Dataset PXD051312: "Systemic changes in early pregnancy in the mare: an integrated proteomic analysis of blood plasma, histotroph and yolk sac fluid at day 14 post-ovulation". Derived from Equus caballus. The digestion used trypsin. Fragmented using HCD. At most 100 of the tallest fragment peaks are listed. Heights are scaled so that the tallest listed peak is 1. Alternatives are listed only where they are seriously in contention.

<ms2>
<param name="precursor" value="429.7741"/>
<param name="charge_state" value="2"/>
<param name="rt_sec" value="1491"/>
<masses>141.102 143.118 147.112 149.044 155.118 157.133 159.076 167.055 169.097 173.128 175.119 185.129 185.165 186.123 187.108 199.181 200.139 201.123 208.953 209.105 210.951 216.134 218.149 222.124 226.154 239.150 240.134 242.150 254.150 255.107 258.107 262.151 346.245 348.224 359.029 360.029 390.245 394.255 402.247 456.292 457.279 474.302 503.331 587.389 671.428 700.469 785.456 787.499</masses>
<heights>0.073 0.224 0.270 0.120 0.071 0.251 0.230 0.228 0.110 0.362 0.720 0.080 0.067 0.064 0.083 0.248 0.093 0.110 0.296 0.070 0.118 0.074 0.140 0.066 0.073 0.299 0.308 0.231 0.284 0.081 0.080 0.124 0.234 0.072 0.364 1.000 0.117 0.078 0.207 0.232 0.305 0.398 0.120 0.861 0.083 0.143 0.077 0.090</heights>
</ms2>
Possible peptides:
#1 ASLIQKAK	99%
Mods: none | Formula: C38H71N11O11 | Calculated monoisotopic mass: 857.5335 Da | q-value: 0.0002 | Neutral mass: 857.534 Da
Peak identities: y5 (587.389), y4 (474.302), y4-NH3 (457.279), b3-H2O (254.150), y1 (147.112), y3 (346.245), y4-H2O (456.292), b2 (159.076), y6 (700.469), y2 (218.149), y2-NH3 (201.123), y2-H2O (200.139), y7 (787.499), y7(2+) (394.255)